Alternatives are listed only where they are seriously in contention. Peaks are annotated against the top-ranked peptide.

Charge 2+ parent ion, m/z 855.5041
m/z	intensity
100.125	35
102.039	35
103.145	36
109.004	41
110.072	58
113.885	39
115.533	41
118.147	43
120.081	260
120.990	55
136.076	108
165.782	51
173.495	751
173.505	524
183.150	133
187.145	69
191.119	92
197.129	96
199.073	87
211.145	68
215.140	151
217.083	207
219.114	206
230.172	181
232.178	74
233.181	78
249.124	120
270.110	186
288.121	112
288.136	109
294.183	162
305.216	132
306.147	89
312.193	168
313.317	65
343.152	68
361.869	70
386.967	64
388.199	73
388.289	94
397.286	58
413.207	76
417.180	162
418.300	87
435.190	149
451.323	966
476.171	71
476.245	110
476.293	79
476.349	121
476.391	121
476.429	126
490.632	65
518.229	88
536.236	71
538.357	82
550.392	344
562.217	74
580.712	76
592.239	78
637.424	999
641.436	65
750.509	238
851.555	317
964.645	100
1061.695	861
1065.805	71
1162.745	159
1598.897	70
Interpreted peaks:
- 451.32: y1
- 550.39: y2
- 637.42: y3
- 750.51: y4
- 851.56: y5
- 964.65: y6
- 1061.70: y7
- 1162.75: y8
- 219.11: b2
- 306.15: b3
- 435.19: b4
- 288.14: b3-H2O
- 417.18: b4-H2O
- 191.12: a2
- 183.15: int. PI-CO
- 187.15: int. IT-CO
- 197.13: int. IT-H2O
- 199.07: int. SE-H2O
- 211.15: int. PI
- 215.14: int. IT
- 217.08: int. SE
- 270.11: int. ASE-H2O
- 288.12: int. ASE
- 294.18: int. ITP-H2O
- 312.19: int. ITP
- 120.08: imm. F
- 305.22: intact tag
Candidate: FASEITPITISVK(tmtpro)
Estimated confidence: 0.99
Modifications: a TMTpro tag on K13 | Error: +0.0 ppm | Cleavages seen: 11 of 12 | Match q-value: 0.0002 | Protein match: Acetyl-CoA acetyltransferase, mitochondrial (Acat1, Q8QZT1) | Protein's organism: Mus musculus | Measured neutral mass: 1708.994 Da

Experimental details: Organism: Mus musculus. Digestion enzyme: trypsin. Tandem mass spectra were obtained on Orbitrap Fusion by means of HCD fragmentation.